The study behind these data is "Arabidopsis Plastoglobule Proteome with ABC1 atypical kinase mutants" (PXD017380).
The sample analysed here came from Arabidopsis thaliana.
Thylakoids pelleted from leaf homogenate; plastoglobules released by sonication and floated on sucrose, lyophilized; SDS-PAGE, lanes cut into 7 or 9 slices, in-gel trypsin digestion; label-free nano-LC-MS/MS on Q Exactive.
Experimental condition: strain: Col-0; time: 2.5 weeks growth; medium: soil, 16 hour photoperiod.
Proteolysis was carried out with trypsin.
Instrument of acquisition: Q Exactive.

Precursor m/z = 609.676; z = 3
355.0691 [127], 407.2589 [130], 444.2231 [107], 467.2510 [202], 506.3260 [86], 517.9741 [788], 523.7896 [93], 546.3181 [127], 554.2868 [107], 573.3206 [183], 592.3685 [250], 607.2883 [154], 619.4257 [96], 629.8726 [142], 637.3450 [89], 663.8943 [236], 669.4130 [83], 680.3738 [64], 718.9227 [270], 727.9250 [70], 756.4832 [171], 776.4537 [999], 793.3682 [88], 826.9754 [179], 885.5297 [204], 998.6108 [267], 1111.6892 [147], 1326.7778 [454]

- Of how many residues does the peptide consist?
  16 residues in total.

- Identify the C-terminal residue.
  K, lysine.

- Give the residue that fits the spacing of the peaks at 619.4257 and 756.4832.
  gap=137.0575; residue=histidine (H); residue mass=137.0589

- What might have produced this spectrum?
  {"SSTPQSQIIEHIVLFK": "very high"}

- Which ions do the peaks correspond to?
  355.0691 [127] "?", 407.2589 [130] "y_3", 444.2231 [107] "?", 467.2510 [202] "?", 506.3260 [86] "y_4", 517.9741 [788] "y_13 3+", 523.7896 [93] "?", 546.3181 [127] "?", 554.2868 [107] "?", 573.3206 [183] "?", 592.3685 [250] "?", 607.2883 [154] "?", 619.4257 [96] "y_5", 629.8726 [142] "?", 637.3450 [89] "?", 663.8943 [236] "y_11 2+", 669.4130 [83] "?", 680.3738 [64] "?", 718.9227 [270] "y_12-H2O 2+", 727.9250 [70] "y_12 2+", 756.4832 [171] "y_6", 776.4537 [999] "y_13 2+", 793.3682 [88] "?", 826.9754 [179] "y_14 2+", 885.5297 [204] "y_7", 998.6108 [267] "y_8", 1111.6892 [147] "y_9", 1326.7778 [454] "y_11"